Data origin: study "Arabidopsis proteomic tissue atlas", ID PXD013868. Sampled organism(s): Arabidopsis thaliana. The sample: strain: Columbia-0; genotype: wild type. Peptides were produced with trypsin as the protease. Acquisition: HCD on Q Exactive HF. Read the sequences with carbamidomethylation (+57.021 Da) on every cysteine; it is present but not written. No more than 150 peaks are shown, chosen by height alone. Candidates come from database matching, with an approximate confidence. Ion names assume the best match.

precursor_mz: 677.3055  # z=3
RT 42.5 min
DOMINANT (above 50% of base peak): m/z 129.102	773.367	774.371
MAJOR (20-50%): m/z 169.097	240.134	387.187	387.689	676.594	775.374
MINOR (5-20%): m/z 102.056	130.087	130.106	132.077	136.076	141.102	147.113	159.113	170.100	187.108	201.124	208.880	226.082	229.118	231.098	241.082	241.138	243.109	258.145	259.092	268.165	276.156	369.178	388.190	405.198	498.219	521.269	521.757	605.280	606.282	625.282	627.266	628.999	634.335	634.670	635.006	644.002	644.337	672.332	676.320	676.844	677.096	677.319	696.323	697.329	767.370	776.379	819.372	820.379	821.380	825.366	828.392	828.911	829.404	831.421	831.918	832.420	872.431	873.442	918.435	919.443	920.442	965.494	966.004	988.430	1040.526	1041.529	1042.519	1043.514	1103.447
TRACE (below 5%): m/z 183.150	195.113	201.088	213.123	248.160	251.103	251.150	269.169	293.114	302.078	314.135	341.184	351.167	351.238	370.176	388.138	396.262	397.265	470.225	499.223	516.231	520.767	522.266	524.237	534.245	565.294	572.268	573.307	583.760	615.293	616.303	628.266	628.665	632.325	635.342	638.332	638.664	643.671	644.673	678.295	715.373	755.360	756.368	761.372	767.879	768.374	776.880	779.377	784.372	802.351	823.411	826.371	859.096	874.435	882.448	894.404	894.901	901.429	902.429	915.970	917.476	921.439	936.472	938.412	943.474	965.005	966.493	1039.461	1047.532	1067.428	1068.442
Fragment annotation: 147.11 -> y1, 248.16 -> y2, 524.24 -> y4, 625.28 -> y5, 696.32 -> y6, 825.37 -> y7, 988.43 -> y8, 1103.45 -> y9, 894.40 -> y15++, 243.11 -> b2, 828.39 -> b7, 129.10 -> y1-H2O, 130.09 -> y1-NH3, 632.33 -> y6-CH4SO, 761.37 -> y7-CH4SO, 1039.46 -> y9-CH4SO, 226.08 -> b2-NH3, 102.06 -> imm. E, 136.08 -> imm. Y, 130.11 -> y1-H2O isotope, 697.33 -> y6 isotope, 826.37 -> y7 isotope, 894.90 -> y15++ isotope
Shortlist:
1) NQLDKNDVDYEATM[Oxidation]ETK - 0.85
2) anything else - 0.15
Modified residues: oxidation on M14
Monoisotopic mass: 2028.8946 Da
Precursor error: +0.0 ppm
Bonds covered: 10 of 16
Order taken from the database: N1-Q2, L3-D7, M14-E15
Probable second peptide in the scan: KEETTTEVKVEEEKPAVPAAEEEK, 4+, precursor 675.84. Ions: 258.15 -> b2, 276.16 -> y2, 387.19 -> b3, 405.20 -> y3, 534.25 -> y4, 605.28 -> y5, 676.32 -> y6, 773.37 -> y7, 819.37 -> b7, 872.43 -> y8, 943.47 -> y9, 1040.53 -> y10